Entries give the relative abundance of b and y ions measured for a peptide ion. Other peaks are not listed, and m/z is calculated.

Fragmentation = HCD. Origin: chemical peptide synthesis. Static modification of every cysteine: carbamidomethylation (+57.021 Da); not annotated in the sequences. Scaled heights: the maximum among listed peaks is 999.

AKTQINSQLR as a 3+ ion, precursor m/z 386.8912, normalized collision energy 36
175.119 727 y1
200.139 450 b2
288.203 507 y2
301.187 790 b3
416.262 195 y3
429.246 246 b4
503.294 999 y4
617.337 617 y5
730.421 66 y6
743.405 41 b7

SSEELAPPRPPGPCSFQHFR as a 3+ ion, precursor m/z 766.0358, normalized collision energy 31
175.071 28 b2
175.119 51 y1
304.114 36 b3
433.157 107 b4
546.241 42 b5
617.278 34 b6
714.330 16 b7
734.373 20 y5
791.888 54 y13(2+)
840.415 999 y14(2+)
875.933 449 y15(2+)
932.475 154 y16(2+)
996.997 65 y17(2+)
1329.616 23 y11

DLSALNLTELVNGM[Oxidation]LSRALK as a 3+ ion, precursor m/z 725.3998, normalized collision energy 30
147.113 261 y1
229.118 535 b2
260.197 79 y2
316.150 183 b3
387.187 153 b4
673.877 124 y12(2+)
724.401 397 y13(2+)
780.943 213 y14(2+)
837.964 865 y15(2+)
891.508 116 y8
894.506 438 y16(2+)
930.025 350 y17(2+)
973.541 999 y18(2+)
1005.551 147 y9

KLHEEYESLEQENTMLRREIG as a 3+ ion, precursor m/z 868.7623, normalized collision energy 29
189.123 26 y2
242.186 82 b2
379.245 196 b3
474.267 30 y4
508.288 59 b4
545.295 107 y9(2+)
629.801 41 b10(2+)
637.330 63 b5
673.846 140 y11(2+)
738.367 80 y12(2+)
794.909 37 y13(2+)
838.425 231 y14(2+)
902.947 193 y15(2+)
929.436 51 b7
984.478 443 y16(2+)
1049.000 641 y17(2+)
1113.521 999 y18(2+)
1182.050 365 y19(2+)
1238.592 74 y20(2+)

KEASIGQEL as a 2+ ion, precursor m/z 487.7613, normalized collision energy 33
132.102 999 y1
258.145 158 b2
261.145 148 y2
265.153 16 b5(2+)
293.663 92 b6(2+)
329.182 271 b3
357.693 19 b7(2+)
389.203 23 y3
416.214 223 b4
422.214 39 b8(2+)
446.225 36 y4
529.298 764 b5
559.309 23 y5
586.320 349 b6
714.378 779 b7
843.421 495 b8

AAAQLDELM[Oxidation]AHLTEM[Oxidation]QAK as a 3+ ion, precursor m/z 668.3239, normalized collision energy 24
143.081 308 b2
147.113 61 y1
214.119 180 b3
218.150 22 y2
342.177 186 b4
455.261 112 b5
487.242 25 y8(2+)
522.761 29 y9(2+)
570.288 59 b6
596.278 84 y10(2+)
622.286 21 y5
652.820 121 y11(2+)
717.342 187 y12(2+)
723.334 42 y6
774.855 871 y13(2+)
831.397 999 y14(2+)
895.427 255 y15(2+)
930.945 282 y16(2+)

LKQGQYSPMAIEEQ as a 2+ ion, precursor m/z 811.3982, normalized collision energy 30
147.076 999 y1
242.186 93 b2
276.119 258 y2
370.245 51 b3
405.162 145 y3
451.740 18 b8(2+)
517.260 42 b9(2+)
518.246 108 y4
552.779 144 b10(2+)
555.325 92 b5
589.283 48 y5
609.321 54 b11(2+)
673.842 40 b12(2+)
718.388 146 b6
720.323 43 y6
738.364 38 b13(2+)
805.420 265 b7
817.376 203 y7
902.473 26 b8
904.408 55 y8
1033.514 139 b9
1104.551 479 b10
1217.635 371 b11
1346.677 240 b12
1475.720 116 b13

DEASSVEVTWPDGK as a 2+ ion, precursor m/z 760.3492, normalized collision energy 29
147.113 24 y1
204.134 170 y2
245.077 602 b2
316.114 266 b3
319.161 77 y3
403.146 61 b4
416.214 999 y4
490.178 24 b5
589.246 25 b6
602.293 256 y5
703.341 277 y6
718.289 29 b7
802.409 166 y7
817.357 22 b8
931.452 351 y8
1030.520 144 y9
1117.552 146 y10
1204.584 159 y11
1275.622 98 y12